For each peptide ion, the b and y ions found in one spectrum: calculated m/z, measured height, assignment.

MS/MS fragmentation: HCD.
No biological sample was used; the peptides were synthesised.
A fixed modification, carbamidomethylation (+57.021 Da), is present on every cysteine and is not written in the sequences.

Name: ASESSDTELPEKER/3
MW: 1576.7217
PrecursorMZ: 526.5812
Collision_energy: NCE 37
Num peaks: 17
159.076 20 b2+
175.119 19 y1+
288.119 3 b3+
304.162 4 y2+
329.680 13 y5++
386.222 3 y6++
432.257 7 y3+
501.267 11 y8++
558.780 7 y9++
561.299 4 y4+
602.296 10 y10++
645.812 18 y11++
658.352 100 y5+
771.436 23 y6+
900.479 17 y7+
1001.526 10 y8+
1116.553 7 y9+

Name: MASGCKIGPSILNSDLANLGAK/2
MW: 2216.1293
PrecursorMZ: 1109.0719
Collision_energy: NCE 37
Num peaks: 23
147.113 47 y1+
203.085 49 b2+
218.150 34 y2+
275.171 100 y3+
290.117 36 b3+
347.138 18 b4+
388.255 83 y4+
502.298 64 y5+
507.169 55 b5+
573.336 57 y6+
635.264 37 b6+
686.420 67 y7+
748.348 96 b7+
766.366 17 b15++
805.370 31 b8+
888.479 41 y9+
1002.521 22 y10+
1102.538 20 b11+
1115.605 25 y11+
1215.622 11 b12+
1412.774 30 y14+
1469.796 38 y15+
1582.880 11 y16+

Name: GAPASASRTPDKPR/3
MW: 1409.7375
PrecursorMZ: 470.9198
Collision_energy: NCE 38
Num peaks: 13
129.066 8 b2+
175.119 12 y1+
226.119 3 b3+
272.172 5 y2+
400.267 40 y3+
435.251 4 y7++
478.767 5 y8++
514.286 9 y9++
557.802 75 y10++
593.320 100 y11++
612.346 4 y5+
641.847 27 y12++
713.394 4 y6+

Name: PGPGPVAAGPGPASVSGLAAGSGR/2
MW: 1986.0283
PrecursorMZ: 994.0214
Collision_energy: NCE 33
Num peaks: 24
155.081 25 b2+
175.119 28 y1+
252.134 10 b3+
309.156 39 b4+
376.194 14 y4+
406.208 11 b5+
447.231 9 y5+
505.277 35 b6+
576.314 39 b7+
647.351 26 b8+
688.374 12 y8+
704.373 15 b9+
775.406 11 y9+
839.947 15 y20++
874.474 14 y10+
916.984 89 y22++
945.495 35 y23++
961.506 22 y11+
1129.596 32 y13+
1283.670 69 y15+
1340.692 100 y16+
1411.729 92 y17+
1482.766 56 y18+
1735.909 13 y21+

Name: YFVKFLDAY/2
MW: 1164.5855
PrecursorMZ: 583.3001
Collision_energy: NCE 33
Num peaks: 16
182.081 100 y1+
253.118 23 y2+
311.139 45 b2+
368.145 3 y3+
410.207 7 b3+
457.245 2 b7++
481.229 2 y4+
538.302 3 b4+
628.298 4 y5+
685.371 11 b5+
756.393 20 y6+
798.455 10 b6+
855.461 30 y7+
913.482 15 b7+
984.519 10 b8+
1002.529 7 y8+

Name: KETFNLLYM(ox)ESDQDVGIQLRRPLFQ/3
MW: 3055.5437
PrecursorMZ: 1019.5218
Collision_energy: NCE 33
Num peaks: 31
147.076 6 y1+
258.145 20 b2+
294.145 6 y2+
359.193 15 b3+
504.282 7 y4+
506.261 12 b4+
529.317 2 y8++
585.859 1 y9++
614.370 8 y10++
620.304 7 b5+
660.383 6 y5+
663.904 100 y11++
721.417 8 y12++
733.388 19 b6+
785.447 81 y13++
842.960 5 y14++
846.472 14 b7+
886.476 20 y15++
950.997 16 y16++
1009.535 6 b8+
1024.515 13 y17++
1106.047 32 y18++
1156.571 1 b9+
1162.589 24 y19++
1219.131 9 y20++
1276.152 9 y21++
1277.142 6 b21++
1326.800 4 y11+
1349.687 4 y22++
1400.210 6 y23++
1464.732 3 y24++

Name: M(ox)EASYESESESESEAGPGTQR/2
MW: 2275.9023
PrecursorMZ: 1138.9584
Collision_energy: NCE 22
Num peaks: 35
175.119 11 y1+
277.085 16 b2+
303.178 9 y2+
348.122 20 b3+
404.225 7 y3+
435.154 12 b4+
461.247 2 y4+
558.299 56 y5+
598.218 9 b5+
615.321 100 y6+
686.358 57 y7+
727.260 28 b6+
814.292 8 b7+
815.401 20 y8+
902.433 47 y9+
943.335 23 b8+
965.401 5 y18++
1000.919 16 y19++
1030.367 10 b9+
1031.475 15 y10+
1118.507 51 y11+
1159.410 24 b10+
1246.442 8 b11+
1247.550 15 y12+
1334.582 46 y13+
1375.484 19 b12+
1462.516 9 b13+
1463.625 14 y14+
1550.656 35 y15+
1591.559 18 b14+
1662.596 38 b15+
1679.699 20 y16+
1719.617 19 b16+
1842.762 8 y17+
1929.794 11 y18+

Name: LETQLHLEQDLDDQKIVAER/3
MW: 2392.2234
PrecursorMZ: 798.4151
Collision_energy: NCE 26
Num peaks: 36
175.119 29 y1+
243.134 31 b2+
358.227 7 y6++
375.199 16 y3+
422.256 32 y7++
472.240 9 b4+
474.267 36 y4+
479.769 37 y8++
537.283 13 y9++
585.324 19 b5+
587.351 60 y5+
593.825 42 y10++
604.301 8 b10++
651.338 5 y11++
715.446 18 y6+
718.357 46 b12++
722.383 22 b6+
775.870 5 b13++
779.889 33 y13++
835.467 13 b7+
836.431 57 y14++
843.505 6 y7+
903.947 8 b15++
904.961 100 y15++
958.532 14 y8+
960.489 7 b16++
961.503 54 y16++
964.510 7 b8+
1010.023 7 b17++
1025.532 6 y17++
1073.559 15 y9+
1076.056 43 y18++
1092.568 5 b9+
1110.063 13 b19++
1207.595 24 b10+
1435.706 8 b12+

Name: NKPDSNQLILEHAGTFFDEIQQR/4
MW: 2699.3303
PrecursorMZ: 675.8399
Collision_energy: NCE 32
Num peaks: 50
175.119 23 y1+
216.122 3 y3++
243.145 22 b2+
272.664 8 y4++
303.178 30 y2+
328.654 12 b6++
340.198 1 b3+
392.683 19 b7++
394.698 2 y6++
431.236 100 y3+
449.225 6 b8++
455.225 4 b4+
468.233 4 y7++
505.767 2 b9++
541.767 1 y8++
544.320 64 y4+
562.309 1 b10++
592.291 1 y9++
620.801 1 y10++
656.300 11 b6+
673.363 45 y5+
695.360 4 b12++
720.367 1 y18+++
724.849 11 y12++
730.878 5 b13++
757.374 1 b20+++
759.389 6 b14++
784.358 28 b7+
788.390 63 y6+
809.913 14 b15++
845.913 11 y14++
883.447 13 b16++
897.442 12 b8+
902.455 17 y15++
935.458 16 y7+
956.981 4 b17++
958.997 7 y16++
1010.527 6 b9+
1014.495 10 b18++
1079.016 9 b19++
1082.526 4 y8+
1123.611 2 b10+
1135.558 1 b20++
1183.574 2 y9+
1240.596 9 y10+
1252.653 2 b11+
1293.651 1 y22++
1311.633 6 y11+
1389.712 1 b12+
1448.692 1 y12+